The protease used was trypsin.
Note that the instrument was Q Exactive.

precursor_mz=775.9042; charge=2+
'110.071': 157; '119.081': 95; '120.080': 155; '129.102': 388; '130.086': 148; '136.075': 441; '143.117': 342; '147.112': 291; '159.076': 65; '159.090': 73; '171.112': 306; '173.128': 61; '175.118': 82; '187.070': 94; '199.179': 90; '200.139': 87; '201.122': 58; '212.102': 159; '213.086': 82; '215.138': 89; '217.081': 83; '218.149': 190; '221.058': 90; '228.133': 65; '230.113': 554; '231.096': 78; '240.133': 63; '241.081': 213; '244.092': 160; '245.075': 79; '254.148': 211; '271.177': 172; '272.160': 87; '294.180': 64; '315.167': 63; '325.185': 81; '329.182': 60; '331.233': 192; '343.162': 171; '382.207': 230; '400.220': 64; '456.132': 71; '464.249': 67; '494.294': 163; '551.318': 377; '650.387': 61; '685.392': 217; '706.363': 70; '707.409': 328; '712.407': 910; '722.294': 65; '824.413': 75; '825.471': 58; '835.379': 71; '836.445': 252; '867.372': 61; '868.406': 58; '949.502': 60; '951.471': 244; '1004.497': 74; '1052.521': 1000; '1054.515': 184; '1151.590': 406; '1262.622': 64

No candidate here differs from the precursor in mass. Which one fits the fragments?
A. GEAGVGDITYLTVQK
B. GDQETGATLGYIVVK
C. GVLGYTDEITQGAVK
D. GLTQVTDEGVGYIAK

Final answer: D, GLTQVTDEGVGYIAK.

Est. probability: 0.99
Peak identities: 129.102 [y(1)-H2O], 130.086 [y(1)-NH3], 136.075 [imm. Y], 143.117 [a(2)], 147.112 [y(1)], 159.076 [internal EG-CO], 171.112 [b(2)], 187.070 [internal EG], 200.139 [y(2)-H2O], 201.122 [y(2)-NH3], 212.102 [internal TQ-H2O], 215.138 [internal LT], 217.081 [internal TD], 218.149 [y(2)], 228.133 [internal QV], 230.113 [internal TQ], 245.075 [internal DE], 254.148 [b(3)-H2O], 272.160 [b(3)], 329.182 [internal TQV], 331.233 [y(3)], 343.162 [internal EGVG], 382.207 [b(4)-H2O], 400.220 [b(4)], 494.294 [y(4)], 551.318 [y(5)], 650.387 [y(6)], 707.409 [y(7)], 836.445 [y(8)], 951.471 [y(9)], 1052.521 [y(10)], 1151.590 [y(11)], 1262.622 [y(12)-NH3]